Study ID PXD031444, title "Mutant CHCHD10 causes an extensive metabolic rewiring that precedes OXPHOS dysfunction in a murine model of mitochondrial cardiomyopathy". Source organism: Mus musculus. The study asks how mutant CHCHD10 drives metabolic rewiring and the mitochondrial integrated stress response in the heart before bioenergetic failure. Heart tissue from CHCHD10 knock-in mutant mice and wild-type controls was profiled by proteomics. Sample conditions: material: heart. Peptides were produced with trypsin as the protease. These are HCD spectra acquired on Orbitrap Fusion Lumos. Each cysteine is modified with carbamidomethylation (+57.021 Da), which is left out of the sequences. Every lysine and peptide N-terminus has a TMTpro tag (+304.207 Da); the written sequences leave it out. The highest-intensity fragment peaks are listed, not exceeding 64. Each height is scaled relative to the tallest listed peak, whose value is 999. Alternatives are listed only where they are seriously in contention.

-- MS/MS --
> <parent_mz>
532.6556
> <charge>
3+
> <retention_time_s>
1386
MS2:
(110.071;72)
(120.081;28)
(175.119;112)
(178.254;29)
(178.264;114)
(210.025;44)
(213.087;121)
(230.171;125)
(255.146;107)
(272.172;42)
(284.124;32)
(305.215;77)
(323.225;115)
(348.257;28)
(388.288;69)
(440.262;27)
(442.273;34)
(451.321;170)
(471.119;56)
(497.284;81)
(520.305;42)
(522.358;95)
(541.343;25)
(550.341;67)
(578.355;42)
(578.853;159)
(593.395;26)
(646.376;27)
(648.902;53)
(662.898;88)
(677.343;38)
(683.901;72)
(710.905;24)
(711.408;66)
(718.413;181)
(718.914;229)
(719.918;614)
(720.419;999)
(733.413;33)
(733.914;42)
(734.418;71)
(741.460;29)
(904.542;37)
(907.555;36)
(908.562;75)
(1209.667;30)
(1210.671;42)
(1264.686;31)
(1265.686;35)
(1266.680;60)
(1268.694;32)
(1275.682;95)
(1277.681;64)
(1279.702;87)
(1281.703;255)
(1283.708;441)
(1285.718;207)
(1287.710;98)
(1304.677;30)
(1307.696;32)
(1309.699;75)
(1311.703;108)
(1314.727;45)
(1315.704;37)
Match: SQFKGPAPR - 90%
Modified residues: only the fixed ones
Calculated mass: 1594.9441 Da
Error: +0.6 ppm
Explained intensity: 13%
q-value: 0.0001
Species: Mus musculus
Observed mass: 1594.945 Da
Stretches of unproven order: S1-Q2, F3-K4, P6-A7
Ions assigned: y1+ +R at 175.119, y2+ +P at 272.172, y4+ +PA at 440.262, y5+ +G at 497.284, b2+ +SQ at 520.305, b4++ +FK at 550.341, b5++ +G at 578.853, b7++ +PA at 662.898, y2-NH3+ at 255.146, imm(F) at 120.081, whole tag at 305.215